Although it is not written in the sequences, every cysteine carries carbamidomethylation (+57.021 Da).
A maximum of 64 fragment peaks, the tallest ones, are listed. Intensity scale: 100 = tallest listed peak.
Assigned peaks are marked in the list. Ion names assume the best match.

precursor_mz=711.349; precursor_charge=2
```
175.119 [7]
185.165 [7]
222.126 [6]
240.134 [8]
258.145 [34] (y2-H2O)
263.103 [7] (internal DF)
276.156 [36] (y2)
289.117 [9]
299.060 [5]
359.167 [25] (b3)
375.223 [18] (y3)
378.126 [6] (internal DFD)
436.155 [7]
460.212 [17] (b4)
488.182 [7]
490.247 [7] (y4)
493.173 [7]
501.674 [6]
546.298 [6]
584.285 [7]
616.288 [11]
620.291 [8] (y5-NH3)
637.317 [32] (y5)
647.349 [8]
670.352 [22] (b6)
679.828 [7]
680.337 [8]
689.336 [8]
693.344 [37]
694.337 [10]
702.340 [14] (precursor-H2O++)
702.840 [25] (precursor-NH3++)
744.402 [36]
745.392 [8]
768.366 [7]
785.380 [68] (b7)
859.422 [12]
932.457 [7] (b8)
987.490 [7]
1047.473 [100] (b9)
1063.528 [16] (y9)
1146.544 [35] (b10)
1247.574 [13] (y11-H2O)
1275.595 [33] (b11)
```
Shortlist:
  RSDTPLDFDVEK, 0.99
Modified residues: none; Formula: C61H96N16O23; Monoisotopic mass: 1420.6834 Da; Bonds covered: 8 of 11; Neutral mass: 1420.683 Da; Order not fixed by the main ion series: R1-D3, P5-L6

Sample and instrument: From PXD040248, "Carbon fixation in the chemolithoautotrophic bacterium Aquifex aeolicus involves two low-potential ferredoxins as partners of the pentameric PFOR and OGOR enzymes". Organism of origin: Aquifex aeolicus. Experimental condition: strain: VF5; material: cells; medium: SME mineral medium with thiosulfate under H2/CO2; time: late exponential phase; extract: total protein extract (5% SDS), S-Trap digestion. Proteolysis was carried out with trypsin. These are HCD spectra acquired on Q Exactive.